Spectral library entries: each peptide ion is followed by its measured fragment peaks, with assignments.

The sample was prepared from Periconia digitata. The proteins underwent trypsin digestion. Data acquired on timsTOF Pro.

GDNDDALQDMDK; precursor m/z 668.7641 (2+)
393.179 129 y3
402.124 88 b4
454.116 158
472.249 91
482.108 165
491.179 96 y4-NH3
499.152 110
500.122 192 b5-NH3
508.200 491 y4
517.146 132 b5
553.150 95
570.181 92 b6-H2O
571.162 178 b6-NH3
588.186 133 b6
619.236 224 y5-NH3
636.258 793 y5
638.264 101
656.238 80
660.253 72 p-NH3^2+
683.256 72 b7-H2O
684.236 136 b7-NH3
700.358 75
701.270 229 b7
749.345 999 y6
771.392 175
803.363 91 y7-NH3
812.299 137 b8-NH3
820.381 718 y7
935.406 726 y8
1050.434 459 y9
1060.414 81
1147.449 186 y10-NH3
1164.472 573 y10
1241.450 76
1300.496 99
1302.486 183
1318.495 640
1320.508 359
1336.522 640 p
1337.562 146
Estimated confidence: confident

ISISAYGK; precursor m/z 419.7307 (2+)
201.120 15 b2
297.133 15
341.178 30
367.194 50 y3
368.192 16
380.161 17
388.221 24
399.193 15
412.186 20
425.250 17
438.238 34 y4
478.268 27
504.240 36
508.302 26
522.260 23
525.261 307 y5
552.304 36
561.263 15
569.350 16
592.307 55
602.310 16
609.280 54
620.315 99
623.334 21
627.355 27
637.351 90
638.348 284 y6
667.396 104
689.334 16
691.348 56
704.406 27
707.320 23
708.368 43
724.309 66
725.378 999 y7
739.407 17
748.386 24
767.395 42
779.402 41
840.256 73
Estimated confidence: confident

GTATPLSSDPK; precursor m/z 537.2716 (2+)
244.161 30 y2
268.126 21
327.232 15
331.160 20 b4
372.198 54 y7^2+
474.271 17
482.218 22
496.244 19
500.229 202 int. PLSSD
504.275 24
515.303 17
528.271 79 p-H2O^2+
533.258 46 y5
584.264 38
601.278 28
636.291 21
646.334 86 y6
654.297 33
671.407 15
672.343 24
687.315 26
691.346 15
707.365 18
719.337 106
725.376 49 y7-H2O
743.387 999 y7
754.364 16
799.405 17
812.368 81 b9-H2O
826.429 25 y8-H2O
832.423 46
844.433 219 y8
897.466 34 y9-H2O
904.465 106
915.476 146 y9
916.468 31
956.527 17
982.459 31
1045.554 16
1072.570 135
Estimated confidence: confident

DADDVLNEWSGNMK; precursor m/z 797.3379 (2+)
302.094 53 b3
400.117 29
417.123 244 b4
449.211 99 y4
488.194 245 a5
498.179 49 b5-H2O
516.186 378 b5
536.247 212 y5
540.244 36
601.261 39
611.254 53
629.270 228 b6
704.310 38 y12^2+
719.854 27
722.324 388 y6
726.291 70 b7-NH3
743.312 99 b7
773.307 32
788.341 52 p-H2O^2+
799.320 107
833.356 62 y7-H2O
835.347 50
851.365 232 y7
855.326 103 b8-NH3
872.357 156 b8
947.410 60
965.409 776 y8
1041.398 27 b9-NH3
1058.436 72 b9
1060.452 69
1078.493 999 y9
1089.469 84
1177.556 76 y10
1279.469 40
1292.589 30 y11
1408.617 37
1558.625 29
1576.659 234
1593.674 543 p
1596.628 165
Estimated confidence: confident

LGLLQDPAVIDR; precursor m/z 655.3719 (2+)
284.194 80 b3
369.282 66 a4
395.219 27
397.275 27 b4
403.227 29 y3
469.269 29
472.222 27
505.264 23 y9-NH3^2+
525.335 72 b5
527.279 36
556.320 115
570.798 23
627.347 75
640.357 136 b6
646.370 41 p-H2O^2+
647.233 24
652.364 28 y6-H2O
670.383 773 y6
753.402 24
765.375 33
768.425 29
785.409 646 y7
839.498 38
864.464 45
881.498 35
884.502 85
896.444 96 y8-NH3
913.470 764 y8
915.472 38
994.534 22
998.543 23
1003.582 35 b10-NH3
1026.552 336 y9
1108.628 35
1111.634 25
1196.660 33 y11
1197.658 70
1276.702 35
1309.730 999 p
1825.734 28
Estimated confidence: confident